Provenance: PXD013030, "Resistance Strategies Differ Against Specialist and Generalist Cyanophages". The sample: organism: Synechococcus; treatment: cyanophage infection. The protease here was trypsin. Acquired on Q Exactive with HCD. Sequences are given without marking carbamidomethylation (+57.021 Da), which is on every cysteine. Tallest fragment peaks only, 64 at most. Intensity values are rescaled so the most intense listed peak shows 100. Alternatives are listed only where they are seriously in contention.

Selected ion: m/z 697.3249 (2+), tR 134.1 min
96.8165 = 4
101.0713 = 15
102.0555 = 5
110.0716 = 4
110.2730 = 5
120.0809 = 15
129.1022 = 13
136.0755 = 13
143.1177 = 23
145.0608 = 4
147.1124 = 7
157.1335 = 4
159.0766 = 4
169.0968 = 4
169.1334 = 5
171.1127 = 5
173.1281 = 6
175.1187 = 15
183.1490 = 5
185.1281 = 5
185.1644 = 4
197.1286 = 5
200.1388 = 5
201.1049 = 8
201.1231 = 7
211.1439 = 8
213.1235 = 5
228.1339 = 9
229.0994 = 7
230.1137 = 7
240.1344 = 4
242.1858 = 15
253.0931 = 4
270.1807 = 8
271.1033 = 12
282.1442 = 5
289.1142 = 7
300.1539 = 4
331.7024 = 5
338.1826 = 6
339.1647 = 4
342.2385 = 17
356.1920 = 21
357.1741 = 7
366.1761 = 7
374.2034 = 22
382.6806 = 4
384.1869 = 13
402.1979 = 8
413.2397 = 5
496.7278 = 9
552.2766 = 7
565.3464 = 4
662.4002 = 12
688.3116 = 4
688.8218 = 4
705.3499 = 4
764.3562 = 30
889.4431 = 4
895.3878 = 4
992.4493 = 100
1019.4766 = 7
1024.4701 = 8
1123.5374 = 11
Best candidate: GSSGLPMPDTEFR (99%)
Modified residues: none; Formula: C59H92N16O21S; Precursor mass error: +0.6 ppm; Intensity explained: 42%; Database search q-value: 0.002
Fragment assignments:
96.8165 = 4 <n/a>
101.0713 = 15 <n/a>
102.0555 = 5 <Imm-E>
110.0716 = 4 <n/a>
110.2730 = 5 <n/a>
120.0809 = 15 <Imm-F>
129.1022 = 13 <n/a>
136.0755 = 13 <n/a>
143.1177 = 23 <n/a>
145.0608 = 4 <b2>
147.1124 = 7 <n/a>
157.1335 = 4 <n/a>
159.0766 = 4 <n/a>
169.0968 = 4 <n/a>
169.1334 = 5 <n/a>
171.1127 = 5 <n/a>
173.1281 = 6 <n/a>
175.1187 = 15 <y1>
183.1490 = 5 <n/a>
185.1281 = 5 <n/a>
185.1644 = 4 <n/a>
197.1286 = 5 <n/a>
200.1388 = 5 <n/a>
201.1049 = 8 <n/a>
201.1231 = 7 <n/a>
211.1439 = 8 <n/a>
213.1235 = 5 <n/a>
228.1339 = 9 <n/a>
229.0994 = 7 <n/a>
230.1137 = 7 <n/a>
240.1344 = 4 <n/a>
242.1858 = 15 <n/a>
253.0931 = 4 <n/a>
270.1807 = 8 <n/a>
271.1033 = 12 <b4-18>
282.1442 = 5 <n/a>
289.1142 = 7 <b4>
300.1539 = 4 <n/a>
331.7024 = 5 <n/a>
338.1826 = 6 <n/a>
339.1647 = 4 <n/a>
342.2385 = 17 <n/a>
356.1920 = 21 <n/a>
357.1741 = 7 <n/a>
366.1761 = 7 <n/a>
374.2034 = 22 <a5>
382.6806 = 4 <y6(2+)>
384.1869 = 13 <b5-18>
402.1979 = 8 <b5>
413.2397 = 5 <n/a>
496.7278 = 9 <y8(2+)>
552.2766 = 7 <y4>
565.3464 = 4 <n/a>
662.4002 = 12 <n/a>
688.3116 = 4 <prec-18(2+)>
688.8218 = 4 <n/a>
705.3499 = 4 <n/a>
764.3562 = 30 <y6>
889.4431 = 4 <n/a>
895.3878 = 4 <n/a>
992.4493 = 100 <y8>
1019.4766 = 7 <n/a>
1024.4701 = 8 <n/a>
1123.5374 = 11 <n/a>